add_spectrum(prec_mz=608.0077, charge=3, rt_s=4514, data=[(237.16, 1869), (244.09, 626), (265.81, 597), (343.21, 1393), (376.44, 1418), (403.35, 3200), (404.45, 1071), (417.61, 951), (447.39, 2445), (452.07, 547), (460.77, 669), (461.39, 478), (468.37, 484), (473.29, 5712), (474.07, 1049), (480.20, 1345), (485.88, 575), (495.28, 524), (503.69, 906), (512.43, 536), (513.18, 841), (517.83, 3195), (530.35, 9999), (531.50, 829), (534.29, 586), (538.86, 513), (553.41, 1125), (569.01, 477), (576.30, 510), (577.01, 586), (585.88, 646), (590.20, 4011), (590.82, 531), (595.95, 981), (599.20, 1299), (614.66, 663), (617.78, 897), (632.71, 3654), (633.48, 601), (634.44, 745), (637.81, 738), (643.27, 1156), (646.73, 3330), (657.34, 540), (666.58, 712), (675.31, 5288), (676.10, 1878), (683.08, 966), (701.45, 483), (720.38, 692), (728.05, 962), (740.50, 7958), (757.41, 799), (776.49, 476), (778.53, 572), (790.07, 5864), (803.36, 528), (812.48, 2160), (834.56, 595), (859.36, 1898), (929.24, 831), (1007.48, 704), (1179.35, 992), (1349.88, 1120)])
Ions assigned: 376.44 = y1, 473.29 = y2, 237.16 = y2++, 530.35 = y3, 265.81 = y3++, 643.27 = y4, 447.39 = y6++, 503.69 = y7++, 553.41 = y8++, 617.78 = y9++, 683.08 = y10++, 740.50 = y11++, 790.07 = y12++, 244.09 = b2, 343.21 = b3, 929.24 = b8, 1179.35 = b10, 590.20 = b10++, 646.73 = b11++, 1349.88 = b12, 675.31 = b12++, 512.43 = y3-H2O, 513.18 = y3-NH3, 637.81 = b11-H2O++, 531.50 = y3 13C
Putative IDs:
#1 NEVDMQVLHLLGPK(+229.16) [firm, 99%]
Mods: a TMT 6/10/11-plex tag on K14
Theoretical neutral mass: 1821.0021 Da
Precursor mass error: -0.5 ppm
Cleavages seen: 11 of 13
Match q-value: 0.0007
Precursor neutral mass: 1821.001 Da
Order not shown by the fragments: N1-E2, H9-L10

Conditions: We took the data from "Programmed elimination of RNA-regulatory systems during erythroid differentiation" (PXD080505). Species in the dataset: Homo sapiens and Mus musculus. Experimental condition: material: sorted blood reticulocytes; method: TMT multiplexed, SPS-MS3 with FAIMS; fraction: BPRP fraction 06. The proteins had been digested by trypsin. The fragments were produced by CID. Fragment masses are of low resolution, good to about 0.5 m/z.